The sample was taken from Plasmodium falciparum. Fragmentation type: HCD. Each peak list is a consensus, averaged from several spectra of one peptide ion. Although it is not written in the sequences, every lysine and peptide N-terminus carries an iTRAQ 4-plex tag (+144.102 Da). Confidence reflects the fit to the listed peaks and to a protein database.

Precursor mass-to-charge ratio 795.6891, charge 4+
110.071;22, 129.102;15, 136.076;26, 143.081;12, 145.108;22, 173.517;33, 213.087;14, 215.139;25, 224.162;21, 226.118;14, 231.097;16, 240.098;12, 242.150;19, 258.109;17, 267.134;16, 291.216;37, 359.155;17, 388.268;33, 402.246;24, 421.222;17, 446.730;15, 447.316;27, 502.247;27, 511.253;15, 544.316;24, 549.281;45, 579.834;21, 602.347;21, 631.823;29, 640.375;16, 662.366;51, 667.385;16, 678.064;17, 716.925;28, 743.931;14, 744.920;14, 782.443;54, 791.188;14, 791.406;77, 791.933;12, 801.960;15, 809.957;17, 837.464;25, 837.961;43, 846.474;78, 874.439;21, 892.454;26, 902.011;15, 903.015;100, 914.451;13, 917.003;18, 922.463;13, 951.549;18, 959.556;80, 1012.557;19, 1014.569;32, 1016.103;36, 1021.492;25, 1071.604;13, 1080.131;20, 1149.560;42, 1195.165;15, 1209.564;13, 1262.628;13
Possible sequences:
* FEQLETEQLLLQMVKEELQDRK	99%
PTMs: only the fixed ones | Elemental formula: C132[13C]9H235N34[15N]3O43S | Monoisotopic mass: 3178.7273 Da | Intensity explained: 66% | Backbone bonds with an ion: 16 of 21
Explained peaks:
- intact tag, 145.108
- int(ET-H2O), 213.087
- y2++, 224.162
- int(ET), 231.097
- int(EQ-H2O), 240.098
- int(QL), 242.150
- int(EQ), 258.109
- y1+, 291.216
- int(TEQ), 359.155
- y5++, 402.246
- b2+, 421.222
- y2+, 447.316
- b3+, 549.281
- y12+++, 602.347
- b4+, 662.366
- y8++, 667.385
- y9++, 716.925
- y10++, 782.443
- p-H2O++++, 791.188
- b5+, 791.406
- y11-H2O++, 837.464
- y11-NH3++, 837.961
- y11++, 846.474
- b6-H2O+, 874.439
- b6+, 892.454
- y12++, 903.015
- y13++, 959.556
- y14++, 1016.103
- b7+, 1021.492
- y15-NH3++, 1071.604
- y15++, 1080.131
- b8+, 1149.560
- y17++, 1195.165
- b9+, 1262.628